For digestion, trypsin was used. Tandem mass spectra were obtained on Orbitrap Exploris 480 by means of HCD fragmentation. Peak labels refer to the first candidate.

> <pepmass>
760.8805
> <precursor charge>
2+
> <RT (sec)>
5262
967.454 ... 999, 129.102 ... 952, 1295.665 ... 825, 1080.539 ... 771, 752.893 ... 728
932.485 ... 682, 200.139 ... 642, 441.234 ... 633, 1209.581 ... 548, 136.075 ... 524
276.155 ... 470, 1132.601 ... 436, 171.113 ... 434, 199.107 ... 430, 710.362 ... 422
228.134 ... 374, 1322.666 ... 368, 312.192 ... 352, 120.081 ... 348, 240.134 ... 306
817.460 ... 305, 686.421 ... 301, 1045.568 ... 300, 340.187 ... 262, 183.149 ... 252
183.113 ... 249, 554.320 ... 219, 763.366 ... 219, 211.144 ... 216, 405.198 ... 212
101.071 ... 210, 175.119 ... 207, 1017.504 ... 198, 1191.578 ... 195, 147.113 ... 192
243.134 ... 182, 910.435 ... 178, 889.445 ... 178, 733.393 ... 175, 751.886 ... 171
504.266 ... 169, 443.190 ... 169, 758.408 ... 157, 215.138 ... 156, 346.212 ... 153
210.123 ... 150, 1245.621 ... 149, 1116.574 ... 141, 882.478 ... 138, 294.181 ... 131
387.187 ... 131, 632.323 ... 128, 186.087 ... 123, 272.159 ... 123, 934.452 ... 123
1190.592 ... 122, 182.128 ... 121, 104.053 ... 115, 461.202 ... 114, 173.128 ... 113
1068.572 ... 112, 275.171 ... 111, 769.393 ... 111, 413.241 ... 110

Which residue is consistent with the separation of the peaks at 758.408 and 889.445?
A residue mass of 131.040, that of methionine (M), matches the observed gap of 131.037.

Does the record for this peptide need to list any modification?
Negative.

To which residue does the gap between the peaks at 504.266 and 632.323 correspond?
The separation is 128.057, consistent with glutamine (Q) at residue mass 128.059.

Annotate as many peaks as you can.
  276.155 y2
  405.198 y3
  504.266 y4
  632.323 y5
  763.366 y6
  910.435 y7
  967.454 y8
  1080.539 y9
  1209.581 y10
  1322.666 y11
  710.362 y12(2+)
  199.107 b2
  312.192 b3
  441.234 b4
  554.320 b5
  758.408 b7
  889.445 b8
  1017.504 b9
  1116.574 b10
  1245.621 b11
  387.187 y3-H2O
  1191.578 y10-H2O
  294.181 b3-H2O
  171.113 a2
  413.241 a4
  751.886 prec-H2O(2+)
  183.149 internal PL-CO
  200.139 internal QV-CO
  211.144 internal PL
  215.138 internal LE-CO
  228.134 internal QV
  243.134 internal LE
  340.187 internal PLE
  101.071 immonium Q
  104.053 immonium M
  120.081 immonium F

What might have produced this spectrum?
1. TPLELGFMQVEKE, 0.90
Another precursor seems to contribute: TGIYYTDPADLSVIQETVHR [z=3] - y1 175.119, b3 272.159, y6 769.393, y7 882.478, y9 1068.572